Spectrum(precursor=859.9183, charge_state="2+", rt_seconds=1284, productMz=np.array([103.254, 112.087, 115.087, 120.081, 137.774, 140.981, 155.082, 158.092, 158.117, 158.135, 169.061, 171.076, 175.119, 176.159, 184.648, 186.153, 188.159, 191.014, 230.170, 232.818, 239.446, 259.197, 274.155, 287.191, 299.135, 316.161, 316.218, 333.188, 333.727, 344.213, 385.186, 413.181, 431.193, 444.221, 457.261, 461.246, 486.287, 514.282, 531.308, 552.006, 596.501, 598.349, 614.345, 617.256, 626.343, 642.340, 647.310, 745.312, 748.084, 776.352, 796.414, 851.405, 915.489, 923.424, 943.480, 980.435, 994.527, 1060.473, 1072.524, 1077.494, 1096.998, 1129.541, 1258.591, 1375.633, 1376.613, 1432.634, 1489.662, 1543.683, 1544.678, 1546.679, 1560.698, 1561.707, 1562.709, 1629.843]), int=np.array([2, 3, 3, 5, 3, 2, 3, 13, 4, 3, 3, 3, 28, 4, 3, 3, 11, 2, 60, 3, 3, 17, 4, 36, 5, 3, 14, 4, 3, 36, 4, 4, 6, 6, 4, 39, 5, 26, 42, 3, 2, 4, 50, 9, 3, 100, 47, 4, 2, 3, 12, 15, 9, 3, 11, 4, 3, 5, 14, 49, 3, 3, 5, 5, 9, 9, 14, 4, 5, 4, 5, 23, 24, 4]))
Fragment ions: 175.12 (y1+ +R), 333.19 (y3+ +GT), 461.25 (y4+ +Q), 647.31 (y6+ +GE), 776.35 (y7+ +E), 923.42 (y8+ +F), 980.44 (y9+ +G), 1077.49 (y10+ +P), 1375.63 (y13+ +P[Oxidation]GQ), 1432.63 (y14+ +G), 287.19 (b1+ +[TMT6plex]-G), 344.21 (b2+ +G), 457.26 (b3+ +P[Oxidation]), 514.28 (b4+ +G), 642.34 (b5+ +Q), 796.41 (b7+ +PG), 943.48 (b8+ +F), 1072.52 (b9+ +E), 1129.54 (b10+ +G), 1258.59 (b11+ +E), 158.09 (y1-NH3+), 316.16 (y3-NH3+), 444.22 (y4-NH3+), 1060.47 (y10-NH3+), 259.20 (a1+), 316.22 (a2+), 486.29 (a4+), 614.35 (a5+), 915.49 (a8+), 851.41 (parent-NH3++), 155.08 (int PG), 171.08 (int GP[Oxidation]), 299.14 (int P[Oxidation]GQ), 431.19 (int PGFE), 617.26 (int PGFEGE), 112.09 (imm. R-NH3), 120.08 (imm. F), 230.17 (tag ion)
First choice: [TMT6plex]-GGP[Oxidation]GQPGFEGEQGTR (probable, 90%)
Modifications: a TMT 6/10/11-plex tag on the N-terminus and oxidation on P3
Chemical formula: C69[13C]4H112N21[15N]O26
Calculated monoisotopic mass: 1717.8223 Da
Mass error: -0.1 ppm
Explained intensity: 75%
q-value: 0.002
From protein: Collagen alpha-3(VI) chain (Col6a3, E9PWQ3)
Residues: 2210-2224
Order not shown by the fragments: G13-T14

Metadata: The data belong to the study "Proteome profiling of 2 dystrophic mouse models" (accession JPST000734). Biological source: Mus musculus. Sample details: strain: C57BL/6 background; material: tibialis anterior muscle; health: mixed: healthy and Duchenne muscular dystrophy models; multiplexed genotypes: wild type, mdx, mdx52 (3 mice each); fraction: IEF fraction 51. Protein cleavage by trypsin. Setup: Q Exactive, HCD.